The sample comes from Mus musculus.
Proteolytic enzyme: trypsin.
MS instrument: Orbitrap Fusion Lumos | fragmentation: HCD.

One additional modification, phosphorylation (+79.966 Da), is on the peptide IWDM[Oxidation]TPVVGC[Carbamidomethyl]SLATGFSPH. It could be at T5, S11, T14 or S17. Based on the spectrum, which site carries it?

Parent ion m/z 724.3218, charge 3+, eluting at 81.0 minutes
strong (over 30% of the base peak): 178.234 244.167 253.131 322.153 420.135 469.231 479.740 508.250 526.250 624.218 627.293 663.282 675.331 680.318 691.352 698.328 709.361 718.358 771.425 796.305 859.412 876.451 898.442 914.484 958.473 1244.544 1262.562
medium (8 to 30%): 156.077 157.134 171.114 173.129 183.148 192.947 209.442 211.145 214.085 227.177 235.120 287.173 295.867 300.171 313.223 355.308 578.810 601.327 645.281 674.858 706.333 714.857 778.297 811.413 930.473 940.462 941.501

The fragment evidence, y(3)+ at 420.135 and y(5)+ at 624.218, agrees with S17 but not with T14. Fits S17, not S11: y(3)+ at 420.135, y(5)+ at 624.218 and y(7)+ at 796.305. Fits S17, not T5: y(7)+ at 796.305, b(7)+ at 859.412 and b(8)+ at 958.473. S17 is the modified position, so the peptide reads IWDM[Oxidation]TPVVGC[Carbamidomethyl]SLATGFS[Phospho]PH.

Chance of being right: 0.99
Matched peaks:
* 156.077 = y(1)+ +H
* 253.131 = y(2)+ +P
* 420.135 = y(3)+ +S[Phospho]
* 624.218 = y(5)+ +GF
* 796.305 = y(7)+ +AT
* 300.171 = b(2)+ +IW
* 663.282 = b(5)+ +DM[Oxidation]T
* 859.412 = b(7)+ +PV
* 958.473 = b(8)+ +V
* 1262.562 = b(11)+ +GC[Carbamidomethyl]S
* 235.120 = y(2)-H2O+
* 322.153 = y(3)-H3PO4+
* 526.250 = y(5)-H3PO4+
* 627.293 = y(6)-H3PO4+
* 698.328 = y(7)-H3PO4+
* 778.297 = y(7)-H2O+
* 811.413 = y(8)-H3PO4+
* 898.442 = y(9)-H3PO4+
* 645.281 = b(5)-H2O+
* 940.462 = b(8)-H2O+
* 1244.544 = b(11)-H2O+
* 930.473 = a(8)+